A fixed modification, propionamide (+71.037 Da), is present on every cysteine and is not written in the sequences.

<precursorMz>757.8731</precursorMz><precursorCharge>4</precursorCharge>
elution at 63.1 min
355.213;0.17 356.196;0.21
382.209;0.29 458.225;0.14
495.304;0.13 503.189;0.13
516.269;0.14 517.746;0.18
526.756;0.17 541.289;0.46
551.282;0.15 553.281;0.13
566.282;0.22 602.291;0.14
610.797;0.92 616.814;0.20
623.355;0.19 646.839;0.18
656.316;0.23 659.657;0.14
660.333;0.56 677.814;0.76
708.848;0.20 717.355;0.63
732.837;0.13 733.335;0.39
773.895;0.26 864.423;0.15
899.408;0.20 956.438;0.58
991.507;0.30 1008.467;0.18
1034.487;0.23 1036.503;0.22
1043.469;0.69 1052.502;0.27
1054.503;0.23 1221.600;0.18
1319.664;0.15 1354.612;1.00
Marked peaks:
355.213	y3 +HAK
541.289	y4 +W
656.316	y5 +D
899.408	y7 +GW
956.438	y8 +G
1043.469	y9 +S
1354.612	y12 +PDV
677.814	y12++
659.657	y18+++
864.423	b9
1052.502	b11 +ST
526.756	b11++
610.797	b13++ +PA
1319.664	b14 +V
660.333	b14++
717.355	b15++ +N
773.895	b16++ +I
732.837	y13-H2O++
733.335	y13-NH3++
551.282	b6-H2O
1034.487	b11-H2O
517.746	b11-H2O++
566.282	b12-H2O++
708.848	b15-NH3++
382.209	internal PAVN
623.355	internal PAVNIQ
ID: SPSPTVHASSTPAVNIQPDVSGGWDWHAK
Reliability: 90%
Modifications: none | Formula: C134H198N38O43 | Explained intensity: 79% | From protein: Auxilin (DNAJC6, O75061) | Taxon: Homo sapiens | Residues the ladder does not order: S1-S9, S10-T11, P12-A13, P18-V20, G23-W24, H27-K29

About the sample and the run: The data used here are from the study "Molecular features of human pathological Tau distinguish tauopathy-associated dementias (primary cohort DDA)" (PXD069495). The sample was obtained from Homo sapiens. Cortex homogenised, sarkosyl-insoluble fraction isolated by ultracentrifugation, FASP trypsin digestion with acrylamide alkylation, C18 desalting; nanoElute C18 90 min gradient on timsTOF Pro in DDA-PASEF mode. The sample: material: cerebral cortex; clinical group: chronic traumatic encephalopathy; extract: sarkosyl-insoluble fraction. Protein cleavage by trypsin. Spectra from timsTOF Pro.